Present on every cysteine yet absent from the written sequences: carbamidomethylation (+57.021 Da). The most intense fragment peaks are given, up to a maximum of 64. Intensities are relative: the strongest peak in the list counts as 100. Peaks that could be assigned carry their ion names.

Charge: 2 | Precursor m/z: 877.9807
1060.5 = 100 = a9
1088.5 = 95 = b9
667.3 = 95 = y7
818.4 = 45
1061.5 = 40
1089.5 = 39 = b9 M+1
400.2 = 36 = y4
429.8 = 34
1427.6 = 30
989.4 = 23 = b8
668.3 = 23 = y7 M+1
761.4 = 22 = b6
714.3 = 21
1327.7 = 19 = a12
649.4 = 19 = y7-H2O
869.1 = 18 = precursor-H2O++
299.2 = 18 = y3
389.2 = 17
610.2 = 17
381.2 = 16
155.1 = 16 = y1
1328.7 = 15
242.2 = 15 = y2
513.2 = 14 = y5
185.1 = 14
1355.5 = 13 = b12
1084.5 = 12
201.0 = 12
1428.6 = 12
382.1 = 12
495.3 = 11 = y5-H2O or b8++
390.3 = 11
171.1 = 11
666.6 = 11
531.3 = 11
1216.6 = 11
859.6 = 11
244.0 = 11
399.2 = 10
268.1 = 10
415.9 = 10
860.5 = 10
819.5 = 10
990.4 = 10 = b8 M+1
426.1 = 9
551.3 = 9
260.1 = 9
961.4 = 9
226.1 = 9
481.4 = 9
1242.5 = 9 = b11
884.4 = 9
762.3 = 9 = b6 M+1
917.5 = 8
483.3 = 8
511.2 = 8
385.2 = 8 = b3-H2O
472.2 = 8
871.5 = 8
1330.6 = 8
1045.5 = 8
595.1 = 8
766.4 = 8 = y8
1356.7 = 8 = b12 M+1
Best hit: R(+10)VHLMNPMVPGLTGSK(+8)
How sure: 0.99
Formula: C63[13C]12H129N17[15N]6O20S2; Calculated mass: 1753.9450 Da; Matched intensity: 53%; Bonds covered: 8 of 15

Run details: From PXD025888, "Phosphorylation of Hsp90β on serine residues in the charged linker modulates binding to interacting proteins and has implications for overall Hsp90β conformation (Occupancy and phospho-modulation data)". Organism: Homo sapiens. Instrument = Orbitrap Fusion. Expect fragment mass errors of up to 0.5 m/z.